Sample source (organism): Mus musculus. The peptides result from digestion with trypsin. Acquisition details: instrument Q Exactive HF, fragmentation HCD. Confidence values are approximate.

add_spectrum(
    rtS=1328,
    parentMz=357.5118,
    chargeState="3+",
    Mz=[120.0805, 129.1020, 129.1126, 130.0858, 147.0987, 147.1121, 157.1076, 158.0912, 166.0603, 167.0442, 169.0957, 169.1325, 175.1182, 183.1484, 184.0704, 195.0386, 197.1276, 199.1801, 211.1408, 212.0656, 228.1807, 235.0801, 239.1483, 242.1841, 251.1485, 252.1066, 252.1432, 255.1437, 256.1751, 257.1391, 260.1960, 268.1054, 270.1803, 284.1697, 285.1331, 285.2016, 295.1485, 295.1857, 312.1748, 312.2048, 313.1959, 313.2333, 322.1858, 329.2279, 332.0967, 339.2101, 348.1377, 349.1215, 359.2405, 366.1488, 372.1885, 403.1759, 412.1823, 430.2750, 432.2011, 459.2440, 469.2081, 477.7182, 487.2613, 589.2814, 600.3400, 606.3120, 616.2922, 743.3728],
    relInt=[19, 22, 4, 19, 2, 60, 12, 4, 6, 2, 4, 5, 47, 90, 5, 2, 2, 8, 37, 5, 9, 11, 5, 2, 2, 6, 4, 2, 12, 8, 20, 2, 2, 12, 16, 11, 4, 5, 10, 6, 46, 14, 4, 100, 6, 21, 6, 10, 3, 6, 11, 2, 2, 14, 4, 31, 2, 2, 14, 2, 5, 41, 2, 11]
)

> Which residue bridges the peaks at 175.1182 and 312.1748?
Gap: 137.0566 | Match: histidine (H) | Residue mass: 137.0589

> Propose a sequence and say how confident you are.
VNNHFFHR
ID confidence: confident, 99%

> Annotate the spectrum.
175.12 (y1+), 312.17 (y2+), 459.24 (y3+), 606.31 (y4+), 743.37 (y5+), 372.19 (y5++), 157.11 (y1-H2O+), 158.09 (y1-NH3+), 295.15 (y2-NH3+), 589.28 (y4-NH3+), 477.72 (y7-NH3++), 366.15 (int(NNH)), 432.20 (int(HFF)), 120.08 (immonium F), 129.11 (immonium R)

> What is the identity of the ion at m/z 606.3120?
Peak at m/z 606.3120, assigned y4+: the last 4 residues (FFHR), charge 1+.